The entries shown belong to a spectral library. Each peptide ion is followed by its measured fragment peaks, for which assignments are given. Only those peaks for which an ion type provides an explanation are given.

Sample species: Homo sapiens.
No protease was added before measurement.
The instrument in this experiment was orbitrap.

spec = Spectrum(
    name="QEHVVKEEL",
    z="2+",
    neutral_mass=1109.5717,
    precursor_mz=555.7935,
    mz=np.array([110.071, 132.102, 209.140, 228.171, 230.114, 231.098, 237.135, 240.098, 241.082, 243.134, 249.098, 259.093, 267.109, 377.156, 378.141, 417.211, 427.242, 456.282, 476.225, 477.208, 486.256, 490.246, 494.235, 518.282, 575.294, 576.275, 833.413, 961.473]),
    relInt=np.array([999, 507, 252, 136, 148, 139, 290, 345, 211, 350, 82, 95, 115, 403, 752, 143, 98, 86, 278, 565, 92, 88, 133, 271, 196, 278, 99, 254]),
    label=["Imm-H", "y1", "HV-28 internal", "VK internal", "a2", "EE-28 internal", "HV internal", "b2-18", "b2-17", "y2-18", "EH-18 internal", "EE internal", "EH internal", "b3-18", "b3-17", "b7-17^2", "y7^2", "VVKE internal", "b4-18", "b4-17", "VKEE internal", "b8^2", "b4", "y4", "b5-18", "b5-17", "b7-17", "b8-18"]
)
Match confidence: very strong

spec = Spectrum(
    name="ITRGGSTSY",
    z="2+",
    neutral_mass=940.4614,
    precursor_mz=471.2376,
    mz=np.array([136.076, 182.081, 251.103, 269.114, 371.240, 485.283, 544.319, 554.305, 572.316, 645.368, 655.351, 673.362, 732.400, 742.385, 760.396, 828.385]),
    relInt=np.array([870, 999, 69, 273, 143, 85, 138, 93, 160, 520, 367, 305, 862, 289, 283, 166]),
    label=["Imm-Y", "y1", "y2-18", "y2", "b3", "b5", "a6", "b6-18", "b6", "a7", "b7-18", "b7", "a8", "b8-18", "b8", "y8"]
)
Match confidence: very strong

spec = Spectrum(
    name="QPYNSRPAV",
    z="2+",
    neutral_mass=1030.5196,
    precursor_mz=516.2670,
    mz=np.array([112.087, 136.076, 141.102, 169.097, 208.108, 209.092, 278.114, 286.177, 358.184, 364.678, 442.277, 521.246, 529.310, 625.343, 626.326, 643.352, 729.331, 789.388, 806.416, 903.467, 914.447]),
    relInt=np.array([42, 799, 63, 114, 507, 270, 44, 182, 58, 49, 102, 68, 348, 48, 179, 580, 108, 177, 999, 105, 557]),
    label=["Imm-R-17", "Imm-Y", "PA-28 internal", "PA internal", "b2-18", "b2-17", "YN internal", "y3", "NSR internal", "b6-18^2", "y4", "YNSR internal", "y5", "y6-18", "y6-17", "y6", "b6-17", "y7-17", "y7", "y8", "b8"]
)
Match confidence: very strong

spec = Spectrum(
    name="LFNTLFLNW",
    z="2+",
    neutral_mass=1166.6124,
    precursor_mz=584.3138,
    mz=np.array([120.081, 159.092, 233.165, 261.160, 301.130, 319.139, 432.224, 579.291, 692.377]),
    relInt=np.array([999, 21, 594, 167, 189, 25, 246, 62, 33]),
    label=["Imm-F", "Imm-W", "a2", "b2", "y2-18", "y2", "y3", "y4", "y5"]
)
Match confidence: very strong

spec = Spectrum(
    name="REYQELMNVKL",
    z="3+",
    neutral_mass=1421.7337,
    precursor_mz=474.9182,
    mz=np.array([112.087, 132.102, 136.076, 243.171, 260.197, 269.125, 286.152, 345.159, 359.175, 359.265, 371.192, 421.219, 449.214, 473.308, 549.277, 577.273, 604.349, 678.320, 689.288, 706.315, 791.404, 819.402]),
    relInt=np.array([77, 261, 999, 113, 520, 82, 252, 79, 120, 70, 87, 270, 639, 119, 156, 633, 230, 816, 329, 877, 106, 107]),
    label=["Imm-R-17", "y1", "Imm-Y", "y2-17", "y2", "b2-17", "b2", "MNV internal", "LMN internal", "y3", "QEL internal", "a3", "b3", "y4", "a4", "b4", "y5", "a5", "b5-17", "b5", "a6", "b6"]
)
Match confidence: very strong

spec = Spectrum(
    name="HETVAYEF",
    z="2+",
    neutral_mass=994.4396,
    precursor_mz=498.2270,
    mz=np.array([110.071, 120.081, 136.076, 166.086, 267.109, 277.119, 368.157, 439.233, 467.224, 538.262]),
    relInt=np.array([300, 518, 999, 316, 193, 122, 54, 42, 54, 143]),
    label=["Imm-H", "Imm-F", "Imm-Y", "y1", "b2", "y2-18", "b3", "a4", "b4", "b5"]
)
Match confidence: very strong